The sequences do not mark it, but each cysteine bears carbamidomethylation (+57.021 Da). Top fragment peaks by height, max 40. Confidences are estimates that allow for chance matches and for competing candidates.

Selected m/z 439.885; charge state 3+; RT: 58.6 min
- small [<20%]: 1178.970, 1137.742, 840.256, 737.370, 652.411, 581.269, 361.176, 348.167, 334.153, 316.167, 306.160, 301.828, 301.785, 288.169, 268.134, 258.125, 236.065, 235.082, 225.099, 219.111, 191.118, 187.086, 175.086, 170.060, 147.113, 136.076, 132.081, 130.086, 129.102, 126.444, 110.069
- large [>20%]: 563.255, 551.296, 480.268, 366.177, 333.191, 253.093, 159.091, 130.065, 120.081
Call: DHIGGTWAFWK (high)
Modified residues: none
Molecular formula: C64H84N16O15
Protein: Monooxygenase (SMACR_00546, A0A8S9A5L4)
Precursor neutral mass: 1316.633 Da
Residues whose order the peaks leave open: D1-H2, G4-T6
Ion assignments:
- 110.069: immonium H
- 120.081: immonium F
- 129.102: y1-H2O
- 130.086: y1-NH3
- 147.113: y1
- 159.091: immonium W
- 191.118: int. AF-CO
- 219.111: int. AF
- 225.099: a2
- 235.082: b2-H2O
- 253.093: b2
- 258.125: int. WA
- 306.160: int. FW-CO
- 316.167: y2-NH3
- 333.191: y2
- 334.153: int. FW
- 348.167: b3-H2O
- 366.177: b3
- 480.268: y3
- 551.296: y4
- 563.255: b6-H2O
- 581.269: b6
- 737.370: y5

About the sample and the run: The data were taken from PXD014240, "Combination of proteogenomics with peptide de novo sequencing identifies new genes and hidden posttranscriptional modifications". The sample was taken from Sordaria macrospora. Conditions of this sample: strain: R19027 (wild type); genotype: wild type; genome: PRJNA391581; material: mycelium; time: 7 days; medium: BMM liquid medium; method: trypsin digestion, pH 8. Cleaved with trypsin.